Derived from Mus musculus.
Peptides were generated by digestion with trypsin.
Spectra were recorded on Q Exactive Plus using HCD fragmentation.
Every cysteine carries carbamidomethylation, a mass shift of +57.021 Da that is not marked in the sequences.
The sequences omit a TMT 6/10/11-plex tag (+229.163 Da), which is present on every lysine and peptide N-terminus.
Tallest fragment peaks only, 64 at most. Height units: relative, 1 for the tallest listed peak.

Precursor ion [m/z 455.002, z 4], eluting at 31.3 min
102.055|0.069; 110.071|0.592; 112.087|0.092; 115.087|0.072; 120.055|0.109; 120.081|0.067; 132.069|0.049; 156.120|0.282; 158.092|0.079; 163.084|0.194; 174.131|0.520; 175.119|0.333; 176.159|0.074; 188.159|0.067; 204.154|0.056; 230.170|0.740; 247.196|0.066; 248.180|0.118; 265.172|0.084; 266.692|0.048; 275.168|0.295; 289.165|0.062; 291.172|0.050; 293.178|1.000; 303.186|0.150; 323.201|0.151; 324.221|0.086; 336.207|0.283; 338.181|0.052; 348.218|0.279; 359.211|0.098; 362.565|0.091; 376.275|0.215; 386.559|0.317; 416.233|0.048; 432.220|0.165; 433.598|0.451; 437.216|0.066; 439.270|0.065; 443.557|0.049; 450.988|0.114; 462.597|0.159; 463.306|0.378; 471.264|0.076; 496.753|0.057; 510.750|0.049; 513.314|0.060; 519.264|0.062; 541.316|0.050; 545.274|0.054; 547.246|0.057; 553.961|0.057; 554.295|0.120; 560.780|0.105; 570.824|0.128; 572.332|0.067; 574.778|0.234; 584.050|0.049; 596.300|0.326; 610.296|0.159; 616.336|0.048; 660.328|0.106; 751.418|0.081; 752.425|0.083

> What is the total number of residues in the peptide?
11 amino acid residues.

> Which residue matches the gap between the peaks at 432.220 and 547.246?
gap=115.026; residue=aspartate (D); residue mass=115.027

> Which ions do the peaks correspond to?
immonium E 102.055, immonium R-17 112.087, y1-17 158.092, y1 175.119, intact tag 230.170, b5^3 348.218, b6^3 386.559, y3 432.220, b8^3 462.597, b5-17^2 513.314, y4 547.246, b6-17^2 570.824, y5 660.328

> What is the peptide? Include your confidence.
SRPKDDLDQER - 95%

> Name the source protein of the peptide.
Nuclear speckle splicing regulatory protein 1 (Nsrp1, Q5NCR9), residues 446 to 456.